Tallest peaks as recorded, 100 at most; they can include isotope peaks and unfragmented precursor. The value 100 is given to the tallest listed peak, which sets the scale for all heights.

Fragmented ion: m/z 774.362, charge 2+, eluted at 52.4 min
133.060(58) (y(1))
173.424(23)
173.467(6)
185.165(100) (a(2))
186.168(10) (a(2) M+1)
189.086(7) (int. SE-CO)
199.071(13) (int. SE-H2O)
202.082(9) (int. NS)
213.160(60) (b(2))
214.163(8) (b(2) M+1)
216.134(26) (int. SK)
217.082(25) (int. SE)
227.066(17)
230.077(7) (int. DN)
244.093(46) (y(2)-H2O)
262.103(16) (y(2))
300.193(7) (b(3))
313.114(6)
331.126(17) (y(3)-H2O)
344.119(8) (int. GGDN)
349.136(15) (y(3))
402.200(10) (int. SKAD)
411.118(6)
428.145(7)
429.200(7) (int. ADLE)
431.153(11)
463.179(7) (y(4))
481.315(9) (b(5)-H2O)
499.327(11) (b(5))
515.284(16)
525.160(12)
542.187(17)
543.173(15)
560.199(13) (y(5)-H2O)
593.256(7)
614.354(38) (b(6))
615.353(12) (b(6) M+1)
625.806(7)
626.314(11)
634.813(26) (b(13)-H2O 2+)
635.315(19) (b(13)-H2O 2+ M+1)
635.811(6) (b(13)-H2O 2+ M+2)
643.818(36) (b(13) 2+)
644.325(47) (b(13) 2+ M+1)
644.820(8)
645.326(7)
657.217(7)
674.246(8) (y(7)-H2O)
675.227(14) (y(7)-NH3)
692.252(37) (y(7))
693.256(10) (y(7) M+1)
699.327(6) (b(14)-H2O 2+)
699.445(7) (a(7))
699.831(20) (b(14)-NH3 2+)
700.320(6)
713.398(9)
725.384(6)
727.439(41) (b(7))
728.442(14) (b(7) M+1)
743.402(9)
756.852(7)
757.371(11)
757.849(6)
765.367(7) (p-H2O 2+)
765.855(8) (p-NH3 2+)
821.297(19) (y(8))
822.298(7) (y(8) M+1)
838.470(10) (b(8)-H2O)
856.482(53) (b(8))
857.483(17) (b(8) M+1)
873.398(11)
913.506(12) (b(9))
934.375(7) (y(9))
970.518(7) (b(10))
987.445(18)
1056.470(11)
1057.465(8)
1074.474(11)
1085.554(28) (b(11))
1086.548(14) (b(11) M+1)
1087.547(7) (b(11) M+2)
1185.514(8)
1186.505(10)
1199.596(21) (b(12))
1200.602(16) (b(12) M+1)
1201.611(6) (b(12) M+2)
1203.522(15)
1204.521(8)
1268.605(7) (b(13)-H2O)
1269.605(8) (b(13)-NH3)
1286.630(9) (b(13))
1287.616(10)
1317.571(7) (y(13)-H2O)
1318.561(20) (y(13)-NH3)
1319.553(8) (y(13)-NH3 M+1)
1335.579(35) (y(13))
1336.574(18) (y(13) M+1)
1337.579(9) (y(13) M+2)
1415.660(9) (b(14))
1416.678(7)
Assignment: IVSKADLEGGDNSEN 99%
Mods: none; Molecular formula: C62H102N18O28; Share of listed intensity explained: 77%; Bond coverage: 12 of 14; Measured neutral mass: 1546.709 Da; Order not fixed by the main ion series: I1-V2, K4-A5

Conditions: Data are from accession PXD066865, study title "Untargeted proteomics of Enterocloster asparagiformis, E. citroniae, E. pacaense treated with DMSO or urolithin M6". Protein digestion was performed with trypsin. Data acquired on Orbitrap Fusion.